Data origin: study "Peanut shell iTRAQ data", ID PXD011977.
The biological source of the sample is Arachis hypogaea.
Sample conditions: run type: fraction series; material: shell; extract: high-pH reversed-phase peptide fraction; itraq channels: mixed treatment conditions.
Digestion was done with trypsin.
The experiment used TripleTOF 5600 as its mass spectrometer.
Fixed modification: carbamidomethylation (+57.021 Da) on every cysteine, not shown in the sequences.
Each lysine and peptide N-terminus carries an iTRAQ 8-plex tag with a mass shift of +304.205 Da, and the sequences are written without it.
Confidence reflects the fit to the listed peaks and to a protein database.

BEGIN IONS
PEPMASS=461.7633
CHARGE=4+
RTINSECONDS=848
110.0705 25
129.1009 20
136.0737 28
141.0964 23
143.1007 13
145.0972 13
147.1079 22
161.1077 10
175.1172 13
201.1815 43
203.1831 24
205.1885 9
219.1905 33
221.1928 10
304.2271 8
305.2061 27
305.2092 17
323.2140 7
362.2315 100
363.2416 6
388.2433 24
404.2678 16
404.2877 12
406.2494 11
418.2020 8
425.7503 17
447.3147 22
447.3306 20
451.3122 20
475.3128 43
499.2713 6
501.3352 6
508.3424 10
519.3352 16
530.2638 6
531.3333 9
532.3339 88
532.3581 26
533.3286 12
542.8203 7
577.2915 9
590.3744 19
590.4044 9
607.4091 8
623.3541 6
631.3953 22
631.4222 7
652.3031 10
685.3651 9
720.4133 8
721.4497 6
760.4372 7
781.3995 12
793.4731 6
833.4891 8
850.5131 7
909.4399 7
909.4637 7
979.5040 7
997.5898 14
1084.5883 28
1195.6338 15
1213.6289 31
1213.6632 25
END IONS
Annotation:
451.31	y1
607.41	y2
793.47	y4
850.51	y5
425.75	y5^2
1084.59	y7
1213.66	y8
685.37	y10^2
362.23	b1
475.31	b2
532.33	b3
631.40	b4
760.44	b5
590.37	y2-17
388.24	y4-18^2
833.49	y5-17
1195.63	y8-18
447.33	a2
305.21	tag ion
Plausible peptides:
- GLGVESFGADRK, probability 99%
Mods: only the fixed ones; Elemental formula: C67[13C]14H134N22[15N]2O24; Calculated monoisotopic mass: 1843.0413 Da; Mass error: -9.3 ppm; Bonds covered: 9 of 11; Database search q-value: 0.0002; Order not shown by the fragments: S6-F7, A9-D10